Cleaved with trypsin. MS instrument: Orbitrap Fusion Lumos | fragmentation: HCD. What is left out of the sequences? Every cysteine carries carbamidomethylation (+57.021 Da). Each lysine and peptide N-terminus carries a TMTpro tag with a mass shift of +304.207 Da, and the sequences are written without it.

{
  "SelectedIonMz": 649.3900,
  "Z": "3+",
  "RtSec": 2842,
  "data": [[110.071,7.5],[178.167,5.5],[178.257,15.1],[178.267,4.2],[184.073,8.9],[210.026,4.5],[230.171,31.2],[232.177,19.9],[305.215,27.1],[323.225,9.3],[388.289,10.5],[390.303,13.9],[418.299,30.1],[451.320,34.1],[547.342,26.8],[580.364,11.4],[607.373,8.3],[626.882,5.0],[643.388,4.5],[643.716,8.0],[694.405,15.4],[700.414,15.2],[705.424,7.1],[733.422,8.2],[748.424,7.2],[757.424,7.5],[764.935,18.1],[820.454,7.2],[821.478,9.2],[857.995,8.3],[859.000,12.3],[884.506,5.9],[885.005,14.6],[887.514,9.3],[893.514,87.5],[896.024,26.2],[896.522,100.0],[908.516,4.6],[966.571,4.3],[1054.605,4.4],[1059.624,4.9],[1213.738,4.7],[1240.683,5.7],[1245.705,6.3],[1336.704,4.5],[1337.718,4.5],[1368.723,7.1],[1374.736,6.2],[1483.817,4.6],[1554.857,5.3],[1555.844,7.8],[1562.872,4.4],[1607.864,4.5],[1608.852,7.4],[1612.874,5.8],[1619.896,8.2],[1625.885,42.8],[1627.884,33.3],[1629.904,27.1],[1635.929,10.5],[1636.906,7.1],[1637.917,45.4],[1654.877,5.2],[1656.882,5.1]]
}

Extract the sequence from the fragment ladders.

The precursor has m/z 649.3900 and charge 3+, which gives a neutral mass of 1945.148 Da.

y series | from C-terminus | start H2O + H+ (19.018):
y1 451.320: +432.302 = K(+304.21)
y2 580.364: +129.044 = E
y3 694.405: +114.041 = N
y5 1213.738: +519.333 = perhaps K(+304.21) + S (order unknown)
The last y ion falls 732.42 short of MH+, which corresponds to a gap (residues unknown)

Reading from the N-terminal end, the b series starts at a proton (1.007):
b1 418.299: +417.292 = L/I with the terminal +304.21
b2 547.342: +129.043 = E
b3 733.422: +186.080 = W
b4 820.454: +87.032 = S

From b 820.454, y 694.405 and the neutral mass: 432.30 = K(+304.21)

matched_peptide = IEWSKNEK; calculated_mass = 1945.145 Da. Note that the steps do not separate L from I.

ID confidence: 0.99
Interpreted peaks: 451.32: y1 +K, 580.36: y2 +E, 694.41: y3 +N, 1213.74: y5 +SK, 607.37: y5++, 700.41: y6++ +W, 764.94: y7++ +E, 418.30: b1 +I, 547.34: b2 +E, 733.42: b3 +W, 820.45: b4 +S, 626.88: b5++ +K, 748.42: b7++ +NE, 390.30: a1, 705.42: a3, 643.39: parent-H2O+++, 643.72: parent-NH3+++, 305.22: intact tag